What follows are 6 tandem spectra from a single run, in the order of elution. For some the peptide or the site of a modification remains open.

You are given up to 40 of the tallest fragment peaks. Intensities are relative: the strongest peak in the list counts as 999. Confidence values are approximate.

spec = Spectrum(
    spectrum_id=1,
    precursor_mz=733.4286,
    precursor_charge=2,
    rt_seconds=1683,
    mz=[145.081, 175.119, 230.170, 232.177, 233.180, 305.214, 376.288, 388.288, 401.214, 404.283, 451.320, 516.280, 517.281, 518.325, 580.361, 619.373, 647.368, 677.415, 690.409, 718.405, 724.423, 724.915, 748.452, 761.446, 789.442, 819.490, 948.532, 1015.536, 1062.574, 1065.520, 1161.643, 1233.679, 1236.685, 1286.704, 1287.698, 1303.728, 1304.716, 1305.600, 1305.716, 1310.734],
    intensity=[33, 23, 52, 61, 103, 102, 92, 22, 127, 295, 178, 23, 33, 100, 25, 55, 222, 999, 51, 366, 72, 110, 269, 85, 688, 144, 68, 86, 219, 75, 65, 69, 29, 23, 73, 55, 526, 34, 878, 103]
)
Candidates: {"[+304.2071]-VNEAAPEK[+304.2071]": 0.99}
PTMs: a TMTpro tag on the N-terminus and a TMTpro tag on K8 | Elemental formula: C52[13C]14H110N12[15N]4O20 | Calculated mass: 1464.8433 Da | Mass error: -0.5 ppm | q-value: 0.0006 | Taxon: Mus musculus
Peak identities: 305.214: cleaved tag, 376.288: a(1), 404.283: b(1), 451.320: y(1), 518.325: b(2), 580.361: y(2), 619.373: a(3), 647.368: b(3), 677.415: y(3), 690.409: a(4), 718.405: b(4), 724.423: p-H2O^2+, 724.915: p-NH3^2+, 748.452: y(4), 761.446: a(5), 789.442: b(5), 819.490: y(5), 948.532: y(6), 1015.536: b(7), 1062.574: y(7)

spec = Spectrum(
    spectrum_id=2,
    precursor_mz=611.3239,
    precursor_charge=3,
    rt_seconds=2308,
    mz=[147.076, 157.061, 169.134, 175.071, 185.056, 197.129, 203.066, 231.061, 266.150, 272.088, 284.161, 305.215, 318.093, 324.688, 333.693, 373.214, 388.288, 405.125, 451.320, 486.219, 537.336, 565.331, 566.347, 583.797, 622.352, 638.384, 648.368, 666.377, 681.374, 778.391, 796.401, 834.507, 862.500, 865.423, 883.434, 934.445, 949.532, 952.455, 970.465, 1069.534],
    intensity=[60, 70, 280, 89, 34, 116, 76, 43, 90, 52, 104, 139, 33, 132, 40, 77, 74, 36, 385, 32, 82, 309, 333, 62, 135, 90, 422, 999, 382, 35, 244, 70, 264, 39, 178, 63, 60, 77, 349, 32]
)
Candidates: {"[+304.2071]-PYTPVSSDDDK[+304.2071]": 0.99}
PTMs: a TMTpro tag on the N-terminus and a TMTpro tag on K11 | Elemental formula: C68[13C]14H128N14[15N]4O28 | Calculated mass: 1830.9497 Da | Mass error: +0.1 ppm | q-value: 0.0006 | Taxon: Mus musculus
Peak identities: 147.076: SS-CO internal, 157.061: SS-H2O internal, 169.134: PV-CO internal, 175.071: SS internal, 185.056: SD-H2O internal, 197.129: PV internal, 203.066: SD internal, 231.061: DD internal, 266.150: PVS-H2O internal, 284.161: PVS internal, 305.215: cleaved tag, 318.093: SDD internal, 405.125: SSDD internal, 451.320: y(1), 486.219: PVSSD internal, 537.336: a(2), 565.331: b(2), 566.347: y(2), 583.797: y(8)^2+, 638.384: a(3), 648.368: b(3)-H2O, 666.377: b(3), 681.374: y(3), 778.391: y(4)-H2O, 796.401: y(4), 834.507: a(5), 862.500: b(5), 865.423: y(5)-H2O, 883.434: y(5), 949.532: b(6), 952.455: y(6)-H2O, 970.465: y(6), 1069.534: y(7)

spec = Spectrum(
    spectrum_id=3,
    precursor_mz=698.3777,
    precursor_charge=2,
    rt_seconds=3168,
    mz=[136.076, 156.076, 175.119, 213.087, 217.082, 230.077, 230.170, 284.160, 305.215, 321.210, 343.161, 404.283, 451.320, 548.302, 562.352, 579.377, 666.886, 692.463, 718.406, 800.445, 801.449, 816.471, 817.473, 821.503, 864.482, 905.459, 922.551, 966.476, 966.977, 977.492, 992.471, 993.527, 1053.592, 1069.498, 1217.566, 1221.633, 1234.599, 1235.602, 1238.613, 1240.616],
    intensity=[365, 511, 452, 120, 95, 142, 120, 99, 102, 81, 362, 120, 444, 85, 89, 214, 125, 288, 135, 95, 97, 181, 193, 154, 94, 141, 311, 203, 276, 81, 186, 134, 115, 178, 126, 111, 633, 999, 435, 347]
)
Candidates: {"[+304.2071]-VMSIEEVER": 0.65}
Peak identities: 175.119: y(1), 305.215: cleaved tag, 404.283: b(1), 864.482: b(5), 992.471: y(8), 993.527: b(6), 1221.633: b(8)

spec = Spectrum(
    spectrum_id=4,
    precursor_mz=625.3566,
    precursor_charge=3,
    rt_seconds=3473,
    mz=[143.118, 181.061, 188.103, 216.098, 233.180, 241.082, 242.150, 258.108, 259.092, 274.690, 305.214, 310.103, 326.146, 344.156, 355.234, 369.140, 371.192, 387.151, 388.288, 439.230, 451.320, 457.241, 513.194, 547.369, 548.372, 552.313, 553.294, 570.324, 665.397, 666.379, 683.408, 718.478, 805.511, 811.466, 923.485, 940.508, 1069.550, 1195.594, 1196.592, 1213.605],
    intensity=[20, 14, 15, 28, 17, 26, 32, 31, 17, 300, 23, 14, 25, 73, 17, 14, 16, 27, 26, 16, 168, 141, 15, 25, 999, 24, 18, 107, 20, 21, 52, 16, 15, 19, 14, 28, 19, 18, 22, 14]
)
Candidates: {"NTQIIIQEESGIPK[+304.2071]": 0.99}
PTMs: a TMTpro tag on K14 | Elemental formula: C76[13C]7H141N19[15N]2O27 | Calculated mass: 1873.0481 Da | Mass error: -0.1 ppm | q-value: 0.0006 | Taxon: Mus musculus
Peak identities: 188.103: a(2), 216.098: b(2), 241.082: EE-H2O internal, 242.150: QI internal, 258.108: QE internal, 259.092: EE internal, 274.690: y(2)^2+, 305.214: cleaved tag, 326.146: b(3)-H2O, 344.156: b(3), 355.234: QII internal, 369.140: QEE-H2O internal, 371.192: IQE internal, 387.151: QEE internal, 439.230: b(4)-H2O, 451.320: y(1), 457.241: b(4), 548.372: y(2), 552.313: b(5)-H2O, 553.294: b(5)-NH3, 570.324: b(5), 665.397: b(6)-H2O, 666.379: b(6)-NH3, 683.408: b(6), 718.478: y(4), 805.511: y(5), 811.466: b(7), 923.485: b(8)-NH3, 940.508: b(8), 1069.550: b(9), 1195.594: b(11)-H2O, 1196.592: b(11)-H2O isotope, 1213.605: b(11)

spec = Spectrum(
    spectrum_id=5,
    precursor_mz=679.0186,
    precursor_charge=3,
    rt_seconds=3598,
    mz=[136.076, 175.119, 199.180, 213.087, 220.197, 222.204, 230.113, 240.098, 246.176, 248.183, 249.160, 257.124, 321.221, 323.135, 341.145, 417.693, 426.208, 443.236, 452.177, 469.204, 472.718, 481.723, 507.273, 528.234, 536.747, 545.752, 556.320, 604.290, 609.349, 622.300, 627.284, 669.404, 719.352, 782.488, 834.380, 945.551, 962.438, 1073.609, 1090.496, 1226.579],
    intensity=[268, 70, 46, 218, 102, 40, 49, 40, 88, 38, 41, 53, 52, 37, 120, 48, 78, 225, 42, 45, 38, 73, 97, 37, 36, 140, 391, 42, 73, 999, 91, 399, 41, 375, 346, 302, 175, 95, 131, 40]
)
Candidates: {"[+304.2071]-SDDPDQQYLILNT[-18.0106]AR": 0.85}
PTMs: a TMTpro tag on the N-terminus and dehydration on T13 | Elemental formula: C82[13C]7H140N22[15N]2O30 | Calculated mass: 2034.0343 Da | Mass error: -0.1 ppm | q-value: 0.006 | Taxon: Mus musculus
Peak identities: 136.076: imm. Y, 175.119: y(1), 213.087: DP internal, 257.124: QQ internal, 341.145: PDQ internal, 426.208: y(4)-NH3, 443.236: y(4), 469.204: PDQQ internal, 507.273: b(2), 556.320: y(5), 604.290: b(3)-H2O, 622.300: b(3), 669.404: y(6), 719.352: b(4), 782.488: y(7), 834.380: b(5), 945.551: y(8), 962.438: b(6), 1073.609: y(9), 1090.496: b(7)

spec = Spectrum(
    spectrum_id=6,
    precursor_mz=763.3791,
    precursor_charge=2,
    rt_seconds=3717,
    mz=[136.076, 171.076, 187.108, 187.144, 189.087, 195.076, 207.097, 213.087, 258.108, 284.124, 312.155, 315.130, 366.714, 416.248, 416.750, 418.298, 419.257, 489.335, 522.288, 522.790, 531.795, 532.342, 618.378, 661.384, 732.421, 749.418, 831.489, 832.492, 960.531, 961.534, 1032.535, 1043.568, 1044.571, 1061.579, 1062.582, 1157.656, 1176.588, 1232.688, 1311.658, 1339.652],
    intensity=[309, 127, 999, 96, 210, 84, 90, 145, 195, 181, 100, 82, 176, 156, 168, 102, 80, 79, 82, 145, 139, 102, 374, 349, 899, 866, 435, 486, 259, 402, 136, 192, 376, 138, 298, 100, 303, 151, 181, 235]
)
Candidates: {"[+304.2071]-LAEMPADSGYPA": 0.99}
PTMs: a TMTpro tag on the N-terminus | Elemental formula: C61[13C]7H105N13[15N]2O22S | Calculated mass: 1524.7455 Da | Mass error: -1.2 ppm | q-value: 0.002 | Taxon: Mus musculus
Peak identities: 136.076: imm. Y, 187.108: y(2), 284.124: PAD internal, 418.298: b(1), 489.335: b(2), 618.378: b(3), 749.418: b(4), 1032.535: b(7), 1176.588: b(9), 1311.658: a(10), 1339.652: b(10)

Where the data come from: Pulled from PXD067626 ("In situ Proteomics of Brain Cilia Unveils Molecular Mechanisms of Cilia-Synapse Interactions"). Material from Mus musculus was analysed. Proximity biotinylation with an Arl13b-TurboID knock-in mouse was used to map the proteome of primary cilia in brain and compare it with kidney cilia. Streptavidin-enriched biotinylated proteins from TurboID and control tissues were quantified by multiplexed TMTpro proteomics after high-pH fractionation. Recorded for this sample: extract: streptavidin-enriched biotinylated proteins; fraction: fraction 3. The proteins underwent trypsin digestion. Fragmentation | HCD.